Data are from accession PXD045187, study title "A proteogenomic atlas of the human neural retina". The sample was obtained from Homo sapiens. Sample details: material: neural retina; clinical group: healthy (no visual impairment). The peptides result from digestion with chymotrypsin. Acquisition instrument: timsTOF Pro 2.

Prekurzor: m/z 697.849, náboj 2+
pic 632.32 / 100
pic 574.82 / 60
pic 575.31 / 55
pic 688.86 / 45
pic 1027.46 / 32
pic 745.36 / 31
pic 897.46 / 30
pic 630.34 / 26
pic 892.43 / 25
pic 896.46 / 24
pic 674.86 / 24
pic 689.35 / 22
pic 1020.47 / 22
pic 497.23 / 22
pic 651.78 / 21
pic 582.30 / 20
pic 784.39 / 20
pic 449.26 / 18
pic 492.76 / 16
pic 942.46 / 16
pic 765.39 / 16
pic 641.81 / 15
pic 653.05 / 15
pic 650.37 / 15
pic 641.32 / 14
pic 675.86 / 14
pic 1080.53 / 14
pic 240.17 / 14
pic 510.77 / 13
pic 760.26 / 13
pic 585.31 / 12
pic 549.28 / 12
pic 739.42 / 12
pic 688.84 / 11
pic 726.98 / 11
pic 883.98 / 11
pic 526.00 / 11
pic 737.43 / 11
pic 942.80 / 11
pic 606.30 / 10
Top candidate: [Gln->pyro-Glu]-QKKFDDFQKDL
Confidence: 99%
Mods: cyclisation to pyroglutamate on the N-terminus
Theoretical neutral mass: 1393.6878 Da
Share of listed intensity explained: 49%
Cleavages seen: 7 of 10
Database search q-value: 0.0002
Protein match: Spectrin alpha chain, non-erythrocytic 1 (SPTAN1, Q13813)
Protein's organism: Homo sapiens
Measured neutral mass: 1393.683 Da
Labelled peaks:
pic 632.32 / 100 b10²⁺
pic 574.82 / 60 b9²⁺
pic 575.31 / 55 b9²⁺ 13C
pic 688.86 / 45 ?
pic 1027.46 / 32 y8
pic 745.36 / 31 b6
pic 897.46 / 30 ?
pic 630.34 / 26 b5
pic 892.43 / 25 b7
pic 896.46 / 24 ?
pic 674.86 / 24 ?
pic 689.35 / 22 precursor-NH3²⁺
pic 1020.47 / 22 b8
pic 497.23 / 22 ?
pic 651.78 / 21 ?
pic 582.30 / 20 ?
pic 784.39 / 20 ?
pic 449.26 / 18 ?
pic 492.76 / 16 ?
pic 942.46 / 16 ?
pic 765.39 / 16 y6
pic 641.81 / 15 ?
pic 653.05 / 15 ?
pic 650.37 / 15 y5
pic 641.32 / 14 ?
pic 675.86 / 14 ?
pic 1080.53 / 14 ?
pic 240.17 / 14 ?
pic 510.77 / 13 b8²⁺
pic 760.26 / 13 ?
pic 585.31 / 12 ?
pic 549.28 / 12 ?
pic 739.42 / 12 ?
pic 688.84 / 11 precursor-H2O²⁺
pic 726.98 / 11 ?
pic 883.98 / 11 ?
pic 526.00 / 11 ?
pic 737.43 / 11 ?
pic 942.80 / 11 ?
pic 606.30 / 10 ?